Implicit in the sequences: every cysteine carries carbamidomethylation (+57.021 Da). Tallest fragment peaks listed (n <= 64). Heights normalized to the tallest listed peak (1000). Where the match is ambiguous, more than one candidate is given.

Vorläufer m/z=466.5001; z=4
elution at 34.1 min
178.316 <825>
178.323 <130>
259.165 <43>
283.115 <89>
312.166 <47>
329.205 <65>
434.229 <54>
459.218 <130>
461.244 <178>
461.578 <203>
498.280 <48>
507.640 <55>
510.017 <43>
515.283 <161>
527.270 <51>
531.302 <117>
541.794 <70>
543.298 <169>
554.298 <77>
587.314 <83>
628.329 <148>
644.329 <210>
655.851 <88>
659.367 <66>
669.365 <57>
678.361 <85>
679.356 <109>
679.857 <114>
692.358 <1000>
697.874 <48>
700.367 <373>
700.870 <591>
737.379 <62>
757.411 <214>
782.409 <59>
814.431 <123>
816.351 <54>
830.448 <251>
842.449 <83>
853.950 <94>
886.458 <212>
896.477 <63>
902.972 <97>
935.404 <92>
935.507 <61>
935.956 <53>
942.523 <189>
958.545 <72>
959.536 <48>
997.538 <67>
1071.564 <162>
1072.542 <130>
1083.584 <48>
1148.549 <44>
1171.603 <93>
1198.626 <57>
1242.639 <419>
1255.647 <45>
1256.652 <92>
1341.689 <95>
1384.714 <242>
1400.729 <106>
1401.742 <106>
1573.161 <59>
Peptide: LM(ox)IYEVSKRPSGVPDR [0.90]
Mods: oxidation on M2; Molecular formula: C81H135N23O25S; Calculated monoisotopic mass: 1861.9720 Da; Mass error: -0.4 ppm; Cleavages seen: 7 of 15; Protein's organism: Homo sapiens; Precursor neutral mass: 1861.971 Da; Order not fixed by the main ion series: L1-I3, E5-V6, R9-S11, V13-R16
Peak identities:
m/z 434.23: z8^2+
m/z 498.28: z9^2+
m/z 527.27: z5
m/z 541.79: z10^2+
m/z 554.30: c4
m/z 655.85: z12^2+
m/z 669.37: c11^2+
m/z 697.87: c12^2+
m/z 737.38: z13^2+
m/z 782.41: c6
m/z 997.54: c8
m/z 1083.58: z10+1

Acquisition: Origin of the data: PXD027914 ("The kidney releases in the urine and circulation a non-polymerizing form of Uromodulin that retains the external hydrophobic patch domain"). Organism(s): Homo sapiens. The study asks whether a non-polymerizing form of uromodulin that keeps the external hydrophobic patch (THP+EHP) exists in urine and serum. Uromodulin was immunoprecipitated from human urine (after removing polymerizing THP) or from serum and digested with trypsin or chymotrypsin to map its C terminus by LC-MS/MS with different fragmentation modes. The sample: method: Orbitrap Fusion Lumos, trypsin digest, EThcD. Digestion of the proteins employed trypsin. Ions fragmented via EThcD.